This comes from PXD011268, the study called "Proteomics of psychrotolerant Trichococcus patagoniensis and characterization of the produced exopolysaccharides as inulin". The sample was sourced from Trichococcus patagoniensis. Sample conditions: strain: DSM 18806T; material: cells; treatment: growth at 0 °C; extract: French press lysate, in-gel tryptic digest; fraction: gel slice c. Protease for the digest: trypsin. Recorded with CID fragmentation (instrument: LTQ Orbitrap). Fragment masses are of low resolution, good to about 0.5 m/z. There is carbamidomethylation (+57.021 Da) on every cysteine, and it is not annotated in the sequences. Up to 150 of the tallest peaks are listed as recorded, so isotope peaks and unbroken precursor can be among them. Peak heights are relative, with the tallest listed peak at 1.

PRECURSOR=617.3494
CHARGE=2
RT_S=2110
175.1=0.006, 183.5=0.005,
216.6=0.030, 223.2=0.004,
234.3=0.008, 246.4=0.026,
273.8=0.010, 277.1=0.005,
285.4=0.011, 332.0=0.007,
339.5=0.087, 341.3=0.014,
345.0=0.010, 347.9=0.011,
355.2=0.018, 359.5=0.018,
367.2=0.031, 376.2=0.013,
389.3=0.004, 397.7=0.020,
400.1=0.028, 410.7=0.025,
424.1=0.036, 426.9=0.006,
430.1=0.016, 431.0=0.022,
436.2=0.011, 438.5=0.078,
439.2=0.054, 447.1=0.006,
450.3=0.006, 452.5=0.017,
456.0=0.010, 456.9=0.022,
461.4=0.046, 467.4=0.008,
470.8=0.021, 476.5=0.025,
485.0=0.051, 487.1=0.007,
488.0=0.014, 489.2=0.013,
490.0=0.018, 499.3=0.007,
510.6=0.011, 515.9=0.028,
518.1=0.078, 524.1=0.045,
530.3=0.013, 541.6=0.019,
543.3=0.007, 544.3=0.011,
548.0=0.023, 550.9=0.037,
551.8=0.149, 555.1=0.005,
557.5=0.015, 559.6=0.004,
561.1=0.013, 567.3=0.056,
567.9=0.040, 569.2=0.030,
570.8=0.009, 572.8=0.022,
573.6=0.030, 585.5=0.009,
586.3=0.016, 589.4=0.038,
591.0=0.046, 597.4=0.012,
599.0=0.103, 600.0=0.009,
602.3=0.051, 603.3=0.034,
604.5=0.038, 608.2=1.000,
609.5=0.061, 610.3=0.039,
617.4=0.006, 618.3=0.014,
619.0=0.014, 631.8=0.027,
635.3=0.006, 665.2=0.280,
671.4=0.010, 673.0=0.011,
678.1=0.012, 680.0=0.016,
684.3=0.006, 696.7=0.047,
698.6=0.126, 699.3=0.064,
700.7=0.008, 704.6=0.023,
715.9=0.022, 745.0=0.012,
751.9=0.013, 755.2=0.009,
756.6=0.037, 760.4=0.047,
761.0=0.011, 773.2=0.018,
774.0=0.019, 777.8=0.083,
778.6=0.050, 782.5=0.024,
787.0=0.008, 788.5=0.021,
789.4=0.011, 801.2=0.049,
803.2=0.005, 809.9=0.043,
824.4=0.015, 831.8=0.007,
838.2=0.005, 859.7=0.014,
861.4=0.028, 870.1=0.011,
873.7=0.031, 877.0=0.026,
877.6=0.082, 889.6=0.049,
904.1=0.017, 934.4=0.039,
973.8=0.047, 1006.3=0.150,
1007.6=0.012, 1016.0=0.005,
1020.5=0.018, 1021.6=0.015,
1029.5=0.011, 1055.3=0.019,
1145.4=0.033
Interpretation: QVEVIFGNLSK, probability 0.99
Calculated monoisotopic mass: 1232.6765 Da | Bonds covered: 5 of 10 | Protein: DGQHR domain-containing protein (C8U37_10871, A0A2T5IL02) | Protein positions: 165-175 | Precursor neutral mass: 1232.684 Da | Residues whose order the peaks leave open: Q1-V2, V4-I5, N8-K11
Assigned peaks: 461.4 y(4), 518.1 y(5), 665.2 y(6), 877.6 y(8), 1006.3 y(9), 569.2 b(5), 760.4 y(7)-H2O, 698.6 b(6)-H2O, 699.3 b(6)-NH3, 608.2 p-H2O++